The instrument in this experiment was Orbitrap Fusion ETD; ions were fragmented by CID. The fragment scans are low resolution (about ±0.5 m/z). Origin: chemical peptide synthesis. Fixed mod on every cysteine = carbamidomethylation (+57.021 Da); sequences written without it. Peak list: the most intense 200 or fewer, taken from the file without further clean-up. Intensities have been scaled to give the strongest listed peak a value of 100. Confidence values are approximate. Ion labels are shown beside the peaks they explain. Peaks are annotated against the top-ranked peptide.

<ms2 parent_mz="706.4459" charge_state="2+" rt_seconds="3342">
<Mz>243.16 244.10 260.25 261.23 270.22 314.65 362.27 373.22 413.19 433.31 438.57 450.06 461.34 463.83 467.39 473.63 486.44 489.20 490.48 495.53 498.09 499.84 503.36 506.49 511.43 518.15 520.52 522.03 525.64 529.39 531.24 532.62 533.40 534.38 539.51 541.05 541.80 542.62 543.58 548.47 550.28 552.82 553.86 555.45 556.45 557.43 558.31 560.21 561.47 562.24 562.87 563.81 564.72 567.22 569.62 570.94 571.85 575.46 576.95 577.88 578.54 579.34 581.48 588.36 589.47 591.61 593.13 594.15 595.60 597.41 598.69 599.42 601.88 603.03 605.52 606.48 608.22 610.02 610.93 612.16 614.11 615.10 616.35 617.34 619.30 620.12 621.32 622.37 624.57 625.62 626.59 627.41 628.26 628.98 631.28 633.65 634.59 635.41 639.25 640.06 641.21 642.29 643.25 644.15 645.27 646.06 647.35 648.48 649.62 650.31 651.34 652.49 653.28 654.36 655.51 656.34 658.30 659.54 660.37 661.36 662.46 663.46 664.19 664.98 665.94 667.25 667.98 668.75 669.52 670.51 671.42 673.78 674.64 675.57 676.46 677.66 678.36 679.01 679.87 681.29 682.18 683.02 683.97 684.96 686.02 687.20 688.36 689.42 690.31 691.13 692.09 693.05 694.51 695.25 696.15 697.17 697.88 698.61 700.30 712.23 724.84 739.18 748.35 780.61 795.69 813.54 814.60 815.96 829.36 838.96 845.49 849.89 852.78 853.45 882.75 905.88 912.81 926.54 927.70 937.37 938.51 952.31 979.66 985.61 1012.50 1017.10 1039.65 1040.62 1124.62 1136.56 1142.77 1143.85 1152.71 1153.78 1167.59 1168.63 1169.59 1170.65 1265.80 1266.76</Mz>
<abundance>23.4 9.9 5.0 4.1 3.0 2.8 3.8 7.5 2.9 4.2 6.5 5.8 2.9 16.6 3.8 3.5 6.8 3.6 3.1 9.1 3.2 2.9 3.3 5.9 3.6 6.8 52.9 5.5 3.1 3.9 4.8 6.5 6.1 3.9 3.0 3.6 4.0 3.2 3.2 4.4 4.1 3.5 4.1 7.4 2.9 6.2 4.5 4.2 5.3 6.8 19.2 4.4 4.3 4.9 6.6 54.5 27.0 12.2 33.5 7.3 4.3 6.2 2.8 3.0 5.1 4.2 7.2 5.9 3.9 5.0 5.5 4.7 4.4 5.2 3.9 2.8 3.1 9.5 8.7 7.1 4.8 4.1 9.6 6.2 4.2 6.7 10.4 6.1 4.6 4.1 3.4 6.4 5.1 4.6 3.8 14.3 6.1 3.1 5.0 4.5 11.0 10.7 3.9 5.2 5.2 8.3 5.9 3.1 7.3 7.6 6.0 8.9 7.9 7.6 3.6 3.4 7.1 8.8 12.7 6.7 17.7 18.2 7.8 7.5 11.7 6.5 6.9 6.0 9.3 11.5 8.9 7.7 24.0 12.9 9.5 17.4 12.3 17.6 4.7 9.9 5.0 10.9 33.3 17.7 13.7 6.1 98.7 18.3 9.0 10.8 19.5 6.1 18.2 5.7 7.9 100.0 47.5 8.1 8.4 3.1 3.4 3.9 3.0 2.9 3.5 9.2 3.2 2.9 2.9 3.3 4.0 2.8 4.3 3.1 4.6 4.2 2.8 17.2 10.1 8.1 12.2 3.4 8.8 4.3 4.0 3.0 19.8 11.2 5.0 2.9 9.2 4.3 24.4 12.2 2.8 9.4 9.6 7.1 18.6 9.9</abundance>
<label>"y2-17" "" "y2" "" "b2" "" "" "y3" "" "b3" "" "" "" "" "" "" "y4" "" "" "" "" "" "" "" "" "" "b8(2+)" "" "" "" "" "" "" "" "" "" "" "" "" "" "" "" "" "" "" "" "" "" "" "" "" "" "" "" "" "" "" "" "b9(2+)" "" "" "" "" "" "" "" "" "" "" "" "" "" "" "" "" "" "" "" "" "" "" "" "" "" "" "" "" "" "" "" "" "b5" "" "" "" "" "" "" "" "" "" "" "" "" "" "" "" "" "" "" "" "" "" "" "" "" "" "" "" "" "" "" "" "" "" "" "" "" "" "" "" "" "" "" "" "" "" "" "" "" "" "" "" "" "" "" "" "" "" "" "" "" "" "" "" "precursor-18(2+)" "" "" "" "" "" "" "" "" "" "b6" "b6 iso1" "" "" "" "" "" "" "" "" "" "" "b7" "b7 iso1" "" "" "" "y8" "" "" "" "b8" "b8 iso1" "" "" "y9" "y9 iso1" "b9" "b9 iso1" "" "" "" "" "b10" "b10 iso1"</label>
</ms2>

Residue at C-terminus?
It is lysine (K).

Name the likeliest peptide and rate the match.
LRYPPWLLLLK, 0.99

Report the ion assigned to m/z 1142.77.
m/z 1142.77 is identified as y9, representing the last 9 residues (YPPWLLLLK), charge 1+.

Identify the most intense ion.
The peak at m/z 697.17 belongs to precursor-18(2+), i.e. the whole peptide after loss of water.

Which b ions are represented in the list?
b2, b3, b5, b6, b7, b8, b9 and b10.